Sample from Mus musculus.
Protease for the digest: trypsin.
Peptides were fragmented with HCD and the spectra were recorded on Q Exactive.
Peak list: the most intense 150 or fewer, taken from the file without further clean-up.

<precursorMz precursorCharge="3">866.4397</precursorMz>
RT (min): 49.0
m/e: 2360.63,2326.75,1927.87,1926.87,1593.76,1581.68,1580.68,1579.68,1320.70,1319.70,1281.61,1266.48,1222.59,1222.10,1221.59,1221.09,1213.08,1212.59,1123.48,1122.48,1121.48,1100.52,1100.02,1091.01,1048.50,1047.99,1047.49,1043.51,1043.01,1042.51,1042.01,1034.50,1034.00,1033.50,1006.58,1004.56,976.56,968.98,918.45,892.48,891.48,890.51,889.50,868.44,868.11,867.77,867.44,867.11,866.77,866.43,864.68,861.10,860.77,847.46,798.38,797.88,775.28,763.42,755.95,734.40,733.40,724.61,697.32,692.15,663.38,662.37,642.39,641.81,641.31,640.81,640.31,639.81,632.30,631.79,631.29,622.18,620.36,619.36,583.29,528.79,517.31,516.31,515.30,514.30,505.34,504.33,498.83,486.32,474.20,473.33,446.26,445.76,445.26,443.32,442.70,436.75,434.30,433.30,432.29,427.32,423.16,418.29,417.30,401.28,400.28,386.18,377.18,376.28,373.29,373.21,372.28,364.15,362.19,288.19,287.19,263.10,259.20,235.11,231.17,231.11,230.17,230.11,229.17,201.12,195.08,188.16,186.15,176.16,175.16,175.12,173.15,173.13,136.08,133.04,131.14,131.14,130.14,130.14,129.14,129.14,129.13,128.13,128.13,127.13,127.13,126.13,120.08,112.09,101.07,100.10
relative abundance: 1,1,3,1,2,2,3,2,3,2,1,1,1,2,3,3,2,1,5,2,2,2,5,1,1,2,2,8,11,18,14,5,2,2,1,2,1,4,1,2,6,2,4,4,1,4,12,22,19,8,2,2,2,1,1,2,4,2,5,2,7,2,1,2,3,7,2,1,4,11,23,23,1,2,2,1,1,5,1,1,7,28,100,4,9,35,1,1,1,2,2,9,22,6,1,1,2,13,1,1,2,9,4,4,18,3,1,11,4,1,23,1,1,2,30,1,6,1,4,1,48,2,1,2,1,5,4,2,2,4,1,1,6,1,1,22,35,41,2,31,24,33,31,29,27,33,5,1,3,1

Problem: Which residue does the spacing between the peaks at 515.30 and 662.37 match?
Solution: The gap comes to 147.07. The residue that fits is phenylalanine (F), residue mass 147.07.

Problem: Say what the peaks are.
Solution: immonium Q (101.07), immonium R-NH3 (112.09), immonium F (120.08), reporter (126.13), reporter (127.13), reporter (127.13), reporter (128.13), reporter (128.13), reporter (129.13), reporter (129.14), reporter (129.14), reporter (130.14), reporter (130.14), reporter (131.14), reporter (131.14), immonium C(cam) (133.04), internal LS-CO (173.13), internal LS (201.12), internal TQ (230.11), intact tag (230.17), intact tag M+1 (231.17), internal N[+0.9840]F-CO (235.11), a1 (259.20), internal N[+0.9840]F (263.10), b1 (287.19), b1 M+1 (288.19), internal N[+0.9840]FT (364.15), a2 (372.28), a2 M+1 (373.29), y1 (376.28), internal FTQ (377.18), internal DRN (386.18), b2 (400.28), b2 M+1 (401.28), y2 (433.30), y2 M+1 (434.30), y6-NH3++ (436.75), y6++ (445.26), y6++ M+1 (445.76), y6++ M+2 (446.26), y3-H2O (486.32), y3 (504.33), y3 M+1 (505.34), b3 (515.30), b3 M+1 (516.31), b3 M+2 (517.31), y4 (619.36), y4 M+1 (620.36), y9-NH3++ (631.29), y9-NH3++ M+1 (631.79), y9++ (639.81), y9++ M+1 (640.31), y9++ M+2 (640.81), y9++ M+3 (641.31), b4 (662.37), b4 M+1 (663.38), y10++ (697.32), y5 (733.40), y5 M+1 (734.40), b5 (763.42), precursor-NH3+++ (860.77), precursor-NH3+++ M+1 (861.10), precursor+++ (866.43), precursor+++ M+1 (866.77), precursor+++ M+2 (867.11), precursor+++ M+3 (867.44), y6 (889.50), y6 M+1 (890.51), b6 (891.48), b6 M+1 (892.48), a7 (976.56), b7 (1004.56), y16-NH3++ (1033.50), y16-NH3++ M+1 (1034.00), y16-NH3++ M+2 (1034.50), y16++ (1042.01), y16++ M+1 (1042.51), y16++ M+2 (1043.01), y16++ M+3 (1043.51), b16++ (1047.49), b16++ M+1 (1047.99), b16++ M+2 (1048.50), y17-NH3++ (1091.01), b10 (1319.70), b10 M+1 (1320.70)

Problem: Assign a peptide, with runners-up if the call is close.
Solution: [+229.1629]-GIN[+0.9840]FTQLSIDNC[+57.0215]DRNDAGK[+229.1629]
Chance of being right: 99%

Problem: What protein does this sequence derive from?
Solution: Titin (Ttn, A2ASS6), residues 25863 to 25881.

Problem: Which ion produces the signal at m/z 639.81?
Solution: m/z 639.81 is labelled y9++, which refers to the last 9 residues (NCDRNDAGK), charge 2+.

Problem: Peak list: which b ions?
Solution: b1, b2, b3, b4, b5, b6, b7, b10 and b16.